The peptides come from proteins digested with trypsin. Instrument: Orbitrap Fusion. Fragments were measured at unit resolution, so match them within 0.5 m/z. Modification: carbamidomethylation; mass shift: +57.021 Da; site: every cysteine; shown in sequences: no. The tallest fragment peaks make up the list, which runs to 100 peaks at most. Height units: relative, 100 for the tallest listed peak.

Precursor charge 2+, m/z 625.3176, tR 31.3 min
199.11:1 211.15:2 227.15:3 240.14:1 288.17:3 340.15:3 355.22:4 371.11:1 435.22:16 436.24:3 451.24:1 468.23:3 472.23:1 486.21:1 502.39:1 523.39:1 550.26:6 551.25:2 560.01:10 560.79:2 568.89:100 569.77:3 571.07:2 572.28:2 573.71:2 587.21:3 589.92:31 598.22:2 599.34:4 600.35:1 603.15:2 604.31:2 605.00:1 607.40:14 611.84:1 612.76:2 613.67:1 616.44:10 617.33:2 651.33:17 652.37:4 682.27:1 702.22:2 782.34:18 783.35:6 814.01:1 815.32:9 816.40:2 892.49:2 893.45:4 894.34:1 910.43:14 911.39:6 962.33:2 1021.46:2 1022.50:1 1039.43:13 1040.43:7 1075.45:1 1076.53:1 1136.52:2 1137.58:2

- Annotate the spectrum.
  y2 (288.17), y3 (435.22), y4 (550.26), y5 (651.33), y6 (782.34), y7 (910.43), y8 (1039.43), y9²⁺ (568.89), b2 (211.15), b3 (340.15), b4 (468.23), b5 (599.34), b7 (815.32), y7-NH3 (893.45), y9-H2O²⁺ (560.01), parent-H2O²⁺ (616.44), y3 13C (436.24), y4 13C (551.25), b5 13C (600.35), y5 13C (652.37), y6 13C (783.35), b7 13C (816.40), y7-NH3 13C (894.34), y7 13C (911.39), y8 13C (1040.43)

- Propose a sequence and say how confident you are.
  LPEQMTDFIR (high, 99%)

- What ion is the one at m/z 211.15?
  That peak, m/z 211.15, is b2: the first 2 residues (LP), charge 1+.

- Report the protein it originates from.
  Hydrolase (B2M23_05780, A0AAC9W2F5), residues 38 to 47; number of other genes with the same peptide: 1.

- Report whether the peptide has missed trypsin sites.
  None.